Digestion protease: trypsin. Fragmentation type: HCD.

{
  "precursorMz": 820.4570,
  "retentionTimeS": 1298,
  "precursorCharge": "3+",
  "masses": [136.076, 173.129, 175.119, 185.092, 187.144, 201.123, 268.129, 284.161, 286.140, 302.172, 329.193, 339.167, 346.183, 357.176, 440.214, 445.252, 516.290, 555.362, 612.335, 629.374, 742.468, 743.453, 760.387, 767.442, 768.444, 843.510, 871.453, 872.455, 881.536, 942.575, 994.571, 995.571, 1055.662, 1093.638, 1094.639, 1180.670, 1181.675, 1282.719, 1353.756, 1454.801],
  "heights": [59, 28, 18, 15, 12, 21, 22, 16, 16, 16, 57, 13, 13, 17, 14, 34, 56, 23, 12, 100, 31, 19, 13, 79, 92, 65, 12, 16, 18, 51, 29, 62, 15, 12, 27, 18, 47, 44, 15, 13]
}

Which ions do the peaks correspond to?
  175.119 y(1) +R
  346.183 y(3) +NG
  445.252 y(4) +V
  516.290 y(5) +A
  629.374 y(6) +I
  742.468 y(7) +I
  843.510 y(8) +T
  942.575 y(9) +V
  1055.662 y(10) +I
  201.123 b(2) +SI
  302.172 b(3) +T
  284.161 b(3)-H2O
  612.335 b(6)-H2O
  173.129 a(2)
  136.076 Y immonium

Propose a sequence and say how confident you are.
SITLTNLNPGTEYIVTIIAVNGR
Posterior probability: 99%

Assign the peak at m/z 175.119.
Ion y(1) is the peak at m/z 175.119: the last residue (R), charge 1+.

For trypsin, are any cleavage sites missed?
No.

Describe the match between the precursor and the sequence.
A theoretical m/z of 820.4550 puts the error at +2.5 ppm.